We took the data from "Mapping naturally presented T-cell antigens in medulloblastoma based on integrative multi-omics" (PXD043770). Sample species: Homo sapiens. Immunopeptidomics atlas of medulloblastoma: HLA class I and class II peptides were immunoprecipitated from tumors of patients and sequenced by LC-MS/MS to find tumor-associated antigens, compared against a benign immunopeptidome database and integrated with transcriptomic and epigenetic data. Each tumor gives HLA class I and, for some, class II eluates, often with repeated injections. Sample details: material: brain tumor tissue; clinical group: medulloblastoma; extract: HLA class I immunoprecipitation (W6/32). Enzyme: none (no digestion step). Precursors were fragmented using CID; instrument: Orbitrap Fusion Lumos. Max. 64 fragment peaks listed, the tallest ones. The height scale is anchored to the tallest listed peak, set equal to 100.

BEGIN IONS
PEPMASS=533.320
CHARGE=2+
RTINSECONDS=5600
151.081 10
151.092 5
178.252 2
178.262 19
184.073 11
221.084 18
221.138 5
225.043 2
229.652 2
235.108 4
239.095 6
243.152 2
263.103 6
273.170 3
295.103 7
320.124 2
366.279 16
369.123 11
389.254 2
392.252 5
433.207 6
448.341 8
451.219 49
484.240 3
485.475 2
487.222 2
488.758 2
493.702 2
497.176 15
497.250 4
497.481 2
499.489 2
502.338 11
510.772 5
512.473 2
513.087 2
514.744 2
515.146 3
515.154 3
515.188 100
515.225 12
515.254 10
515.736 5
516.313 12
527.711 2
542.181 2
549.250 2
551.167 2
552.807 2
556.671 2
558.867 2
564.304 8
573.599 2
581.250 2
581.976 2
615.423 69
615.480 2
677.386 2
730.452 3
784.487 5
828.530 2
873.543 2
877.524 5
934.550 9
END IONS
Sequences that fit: {"KLFLIDFGL": "99%"}
Elemental formula: C54H84N10O12; Monoisotopic mass: 1064.6270 Da; Stretches of unproven order: K1-F3
Fragment ions: 451.219: y(4), 564.304: y(5), 677.386: y(6), 389.254: b(3), 502.338: b(4), 615.423: b(5), 730.452: b(6), 877.524: b(7), 934.550: b(8), 433.207: y(4)-18, 320.124: internal DFG